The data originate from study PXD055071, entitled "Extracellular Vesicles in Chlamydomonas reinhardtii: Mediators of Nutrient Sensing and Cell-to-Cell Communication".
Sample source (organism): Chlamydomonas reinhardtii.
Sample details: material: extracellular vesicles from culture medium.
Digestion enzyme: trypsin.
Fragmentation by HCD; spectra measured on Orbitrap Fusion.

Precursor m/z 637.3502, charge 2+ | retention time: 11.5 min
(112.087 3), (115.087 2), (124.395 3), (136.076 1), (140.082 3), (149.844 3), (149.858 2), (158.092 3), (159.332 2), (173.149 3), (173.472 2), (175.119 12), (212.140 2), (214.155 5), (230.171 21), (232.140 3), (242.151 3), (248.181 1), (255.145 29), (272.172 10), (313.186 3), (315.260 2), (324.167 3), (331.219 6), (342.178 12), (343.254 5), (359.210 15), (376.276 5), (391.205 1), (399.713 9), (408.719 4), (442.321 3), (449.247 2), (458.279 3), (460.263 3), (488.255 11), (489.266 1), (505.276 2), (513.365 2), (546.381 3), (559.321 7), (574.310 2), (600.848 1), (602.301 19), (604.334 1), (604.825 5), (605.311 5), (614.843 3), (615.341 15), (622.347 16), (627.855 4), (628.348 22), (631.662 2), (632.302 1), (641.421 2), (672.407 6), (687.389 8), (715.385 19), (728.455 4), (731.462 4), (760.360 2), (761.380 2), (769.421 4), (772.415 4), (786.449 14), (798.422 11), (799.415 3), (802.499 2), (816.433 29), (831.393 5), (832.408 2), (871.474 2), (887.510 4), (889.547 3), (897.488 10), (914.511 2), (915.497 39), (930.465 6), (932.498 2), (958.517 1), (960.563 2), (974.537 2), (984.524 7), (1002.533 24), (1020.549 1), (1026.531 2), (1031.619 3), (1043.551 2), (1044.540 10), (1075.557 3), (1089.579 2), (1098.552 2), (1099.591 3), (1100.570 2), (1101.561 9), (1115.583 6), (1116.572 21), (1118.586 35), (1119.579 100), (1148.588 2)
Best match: (tmt)-EENITVSPR (very strong, 99%)
Modified residues: a TMT 6/10/11-plex tag on the N-terminus
Error: -1.4 ppm
Explained intensity: 49%
Assignments: 112.087 R-17 immonium, 158.092 y1-17, 175.119 y1, 230.171 intact tag, 255.145 y2-17, 272.172 y2, 331.219 a1, 342.178 y3-17, 359.210 b1, 449.247 y8-18(2+), 458.279 y4, 460.263 a2, 488.255 b2, 559.321 y5, 574.310 a3, 602.301 b3, 628.348 parent-18(2+), 672.407 y6, 687.389 a4, 715.385 b4, 769.421 y7-17, 786.449 y7, 798.422 b5-18, 799.415 b5-17, 816.433 b5, 887.510 a6, 897.488 b6-18, 915.497 b6, 974.537 a7, 984.524 b7-18, 1002.533 b7, 1099.591 b8